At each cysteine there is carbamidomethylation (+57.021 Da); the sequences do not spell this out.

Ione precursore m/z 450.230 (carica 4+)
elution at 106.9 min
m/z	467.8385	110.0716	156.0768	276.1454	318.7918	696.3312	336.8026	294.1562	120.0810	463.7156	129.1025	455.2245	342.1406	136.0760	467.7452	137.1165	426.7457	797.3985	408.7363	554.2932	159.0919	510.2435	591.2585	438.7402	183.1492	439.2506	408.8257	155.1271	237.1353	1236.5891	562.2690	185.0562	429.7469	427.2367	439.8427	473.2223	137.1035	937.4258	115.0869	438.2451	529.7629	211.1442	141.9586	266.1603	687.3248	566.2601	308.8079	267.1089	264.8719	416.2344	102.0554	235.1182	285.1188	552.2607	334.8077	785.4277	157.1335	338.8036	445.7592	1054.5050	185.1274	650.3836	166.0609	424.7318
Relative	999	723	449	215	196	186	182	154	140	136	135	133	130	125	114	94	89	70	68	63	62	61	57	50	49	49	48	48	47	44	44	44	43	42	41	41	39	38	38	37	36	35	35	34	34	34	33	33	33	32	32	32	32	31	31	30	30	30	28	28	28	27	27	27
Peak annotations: immonium E 102.0554, immonium H 110.0716, y1 156.0768, immonium W 159.0919, y2-H2O 267.1089, y2 285.1188, internal-GVH 294.1562, y3 342.1406, y4 455.2245, y13+++ 510.2435, b10++ 529.7629, y5 554.2932, y15+++ 562.2690, y10++ 591.2585, y12-H2O++ 687.3248, y12++ 696.3312, y7 797.3985
Peptide matches: {"LGVHPLSCHGWVLGEH": "90%"}
Chemical formula: C81H120N24O21S
Explained intensity: 38%
From protein: L-lactate dehydrogenase A chain (LDHA, P00338)
Order not fixed by the main ion series: G2-V3, P5-L6, S7-H9

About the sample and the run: Sample species: Homo sapiens. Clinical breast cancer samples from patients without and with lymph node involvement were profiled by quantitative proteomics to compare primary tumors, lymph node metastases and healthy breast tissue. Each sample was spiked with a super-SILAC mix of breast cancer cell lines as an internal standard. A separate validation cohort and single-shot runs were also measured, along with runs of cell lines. Fragmented using HCD.